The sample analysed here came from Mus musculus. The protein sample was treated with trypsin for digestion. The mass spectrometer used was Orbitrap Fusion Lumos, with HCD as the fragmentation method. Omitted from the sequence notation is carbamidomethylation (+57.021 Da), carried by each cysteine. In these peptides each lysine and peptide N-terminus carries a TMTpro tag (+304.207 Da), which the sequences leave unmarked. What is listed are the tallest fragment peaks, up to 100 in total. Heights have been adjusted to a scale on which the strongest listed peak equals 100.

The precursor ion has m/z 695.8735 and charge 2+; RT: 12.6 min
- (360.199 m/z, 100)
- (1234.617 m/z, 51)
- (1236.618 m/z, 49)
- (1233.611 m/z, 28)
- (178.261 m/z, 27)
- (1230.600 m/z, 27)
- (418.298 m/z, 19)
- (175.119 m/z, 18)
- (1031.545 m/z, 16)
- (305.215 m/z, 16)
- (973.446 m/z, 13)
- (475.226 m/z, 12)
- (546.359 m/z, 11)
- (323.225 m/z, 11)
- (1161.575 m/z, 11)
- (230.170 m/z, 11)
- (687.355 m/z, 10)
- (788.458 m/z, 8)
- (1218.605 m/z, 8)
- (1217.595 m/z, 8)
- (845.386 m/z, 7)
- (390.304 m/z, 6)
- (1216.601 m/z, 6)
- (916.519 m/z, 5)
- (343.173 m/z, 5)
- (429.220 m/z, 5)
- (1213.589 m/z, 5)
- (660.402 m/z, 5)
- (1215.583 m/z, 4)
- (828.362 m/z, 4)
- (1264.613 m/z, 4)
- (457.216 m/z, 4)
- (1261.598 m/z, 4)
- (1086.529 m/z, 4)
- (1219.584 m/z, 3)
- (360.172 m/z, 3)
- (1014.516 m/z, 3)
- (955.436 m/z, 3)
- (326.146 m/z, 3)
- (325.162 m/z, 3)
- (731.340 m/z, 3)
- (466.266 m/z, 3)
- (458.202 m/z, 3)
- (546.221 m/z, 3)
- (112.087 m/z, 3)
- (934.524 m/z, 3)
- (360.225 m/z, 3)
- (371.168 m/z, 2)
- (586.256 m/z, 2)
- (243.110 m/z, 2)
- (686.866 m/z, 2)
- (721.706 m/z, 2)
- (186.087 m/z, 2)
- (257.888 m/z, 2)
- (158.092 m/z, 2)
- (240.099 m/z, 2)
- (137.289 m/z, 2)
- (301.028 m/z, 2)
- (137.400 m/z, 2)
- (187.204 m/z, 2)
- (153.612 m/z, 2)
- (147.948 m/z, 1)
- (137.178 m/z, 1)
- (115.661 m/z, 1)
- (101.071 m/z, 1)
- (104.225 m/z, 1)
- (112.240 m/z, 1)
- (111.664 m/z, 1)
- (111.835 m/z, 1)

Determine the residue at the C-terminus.
Arginine [R].

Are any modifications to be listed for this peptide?
Yes, deamidation on N6.

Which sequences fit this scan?
LQNQQN[+0.9840]GQR - 0.99

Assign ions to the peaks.
175.119,y1 +R
360.199,y3 +GQ
475.226,y4 +N[+0.9840]
731.340,y6 +QQ
845.386,y7 +N
973.446,y8 +Q
418.298,b1 +L
546.359,b2 +Q
660.402,b3 +N
788.458,b4 +Q
916.519,b5 +Q
1031.545,b6 +N[+0.9840]
158.092,y1-NH3
343.173,y3-NH3
457.216,y4-H2O
458.202,y4-NH3
586.256,y5-NH3
828.362,y7-NH3
1014.516,b6-NH3
390.304,a1
686.866,prec-H2O^2
687.355,prec-NH3^2
186.087,internal GQ
243.110,internal QN
371.168,internal QNQ
101.071,imm(Q)
112.087,imm(R-NH3)
305.215,cleaved tag

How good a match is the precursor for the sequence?
By calculation the m/z is 695.8715, which means an error of +2.8 ppm.

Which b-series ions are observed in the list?
b1, b2, b3, b4, b5 and b6.

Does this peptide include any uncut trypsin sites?
The peptide contains none.

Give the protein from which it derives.
Mitochondrial glutamate carrier 1 (Slc25a22, Q9D6M3), residues 36 to 44.